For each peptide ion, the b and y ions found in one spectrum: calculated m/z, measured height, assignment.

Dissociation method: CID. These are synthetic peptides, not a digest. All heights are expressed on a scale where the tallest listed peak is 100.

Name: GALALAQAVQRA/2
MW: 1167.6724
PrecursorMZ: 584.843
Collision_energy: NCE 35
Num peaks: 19
242.150 1 b3+
246.156 4 y2+
313.187 2 b4+
374.215 6 y3+
426.271 4 b5+
473.283 6 y4+
497.308 5 b6+
520.814 2 y10++
540.320 100 b11++
544.320 4 y5+
556.333 3 y11++
625.367 3 b7+
672.379 5 y6+
696.404 5 b8+
743.416 6 y7+
795.472 7 b9+
856.500 3 y8+
923.531 5 b10+
927.537 1 y9+

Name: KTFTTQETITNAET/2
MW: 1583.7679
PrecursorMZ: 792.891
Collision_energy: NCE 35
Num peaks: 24
249.108 1 y2+
320.145 1 y3+
377.218 2 b3+
434.188 3 y4+
478.266 4 b4+
535.236 25 y5+
579.314 5 b5+
633.322 5 b11++
648.320 7 y6+
668.841 46 b12++
707.372 11 b6+
733.362 100 b13++
749.368 10 y7+
836.415 14 b7+
878.410 6 y8+
937.463 13 b8+
1006.469 5 y9+
1050.547 73 b9+
1107.516 4 y10+
1151.594 21 b10+
1208.564 6 y11+
1265.637 15 b11+
1336.674 23 b12+
1355.633 1 y12+

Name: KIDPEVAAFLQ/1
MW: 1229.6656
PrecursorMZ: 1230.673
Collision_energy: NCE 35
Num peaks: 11
549.303 2 y5+
583.309 12 b5+
648.372 1 y6+
682.377 11 b6+
753.414 12 b7+
824.451 19 b8+
874.467 49 y8+
971.520 47 b9+
989.494 1 y9+
1084.604 100 b10+
1102.578 3 y10+

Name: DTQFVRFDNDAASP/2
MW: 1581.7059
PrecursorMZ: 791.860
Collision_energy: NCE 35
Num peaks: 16
492.209 1 b4+
574.247 2 y6+
591.277 2 b5+
655.294 4 b11++
690.813 14 b12++
734.347 100 y13++
747.378 3 b6+
836.342 1 y8+
894.447 2 b7+
992.443 3 y9+
1009.474 2 b8+
1123.517 2 b9+
1238.544 3 b10+
1309.581 4 b11+
1380.618 19 b12+
1467.686 9 y13+

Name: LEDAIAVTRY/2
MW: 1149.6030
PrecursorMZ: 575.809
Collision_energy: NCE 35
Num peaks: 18
182.081 12 y1+
243.134 14 b2+
338.182 16 y2+
358.161 10 b3+
429.198 38 b4+
439.230 46 y3+
485.272 93 b9++
519.267 2 y9++
538.298 40 y4+
542.282 45 b5+
609.336 100 y5+
613.319 21 b6+
712.388 24 b7+
722.420 25 y6+
793.457 6 y7+
813.435 9 b8+
908.484 25 y8+
969.536 41 b9+